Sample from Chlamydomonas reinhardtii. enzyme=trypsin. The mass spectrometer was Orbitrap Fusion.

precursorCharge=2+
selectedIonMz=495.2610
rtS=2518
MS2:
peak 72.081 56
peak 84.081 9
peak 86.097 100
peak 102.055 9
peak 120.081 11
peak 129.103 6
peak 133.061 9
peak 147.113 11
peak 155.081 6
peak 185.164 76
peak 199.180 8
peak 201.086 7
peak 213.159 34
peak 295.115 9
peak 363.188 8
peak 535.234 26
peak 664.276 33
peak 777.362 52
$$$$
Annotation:
| m/z | ion |
|---|---|
| 147.113 | y1 +K |
| 363.188 | y3 +SE |
| 535.234 | y5 +GD |
| 664.276 | y6 +E |
| 777.362 | y7 +I |
| 213.159 | b2 +VL |
| 129.103 | y1-H2O |
| 185.164 | a2 |
| 72.081 | V immonium |
| 84.081 | K-NH3 immonium |
| 86.097 | L/I immonium |
| 102.055 | E immonium |
Sequences that fit:
1. VLIEGDSEK: firm, 99%
Intensity explained: 89% | Protein's organism: Chlamydomonas reinhardtii | Observed mass: 988.507 Da | Residues whose order the peaks leave open: V1-L2, G5-D6, S7-E8